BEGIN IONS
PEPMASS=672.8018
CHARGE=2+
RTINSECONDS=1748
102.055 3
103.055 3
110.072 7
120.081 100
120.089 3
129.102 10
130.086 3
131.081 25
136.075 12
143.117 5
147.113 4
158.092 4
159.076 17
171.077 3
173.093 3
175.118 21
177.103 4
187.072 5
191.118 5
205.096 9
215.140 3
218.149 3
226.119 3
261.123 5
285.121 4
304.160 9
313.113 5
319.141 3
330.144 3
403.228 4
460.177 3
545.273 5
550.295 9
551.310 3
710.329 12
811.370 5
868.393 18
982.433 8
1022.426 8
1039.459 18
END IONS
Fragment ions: 175.12 = y1 +R | 304.16 = y2 +E | 403.23 = y3 +V | 550.30 = y4 +F | 710.33 = y5 +C[Carbamidomethyl] | 811.37 = y6 +T | 868.39 = y7 +G | 982.43 = y8 +N | 1039.46 = y9 +G | 159.08 = b2 +SA | 158.09 = y1-NH3 | 1022.43 = y9-NH3 | 460.18 = b5-NH3 | 131.08 = a2 | 177.10 = int FG-CO | 205.10 = int FG | 319.14 = int FGN | 102.06 = E immonium | 120.08 = F immonium
Best candidate: SAFGNGTC[Carbamidomethyl]FVER, high, 99%
Elemental formula: C57H85N17O19S
Error: -2.8 ppm
Share of listed intensity explained: 74%
Bonds covered: 10 of 11
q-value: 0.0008
Source protein: Pyruvate carboxylase (DASC09_051060, A0AAV5QSU1)
Residues: 212-223
Observed mass: 1343.589 Da

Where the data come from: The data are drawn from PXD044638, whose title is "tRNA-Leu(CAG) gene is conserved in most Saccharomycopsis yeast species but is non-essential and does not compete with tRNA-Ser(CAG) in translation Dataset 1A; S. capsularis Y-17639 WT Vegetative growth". The sample under study is from Saccharomycopsis capsularis. Sample conditions: strain: NRRL Y-17639; genotype: wild type; material: cells; medium: YPD agar; time: vegetative growth, 3 days. The digest was prepared with trypsin. Peptides were fragmented with HCD and the spectra were recorded on Q Exactive.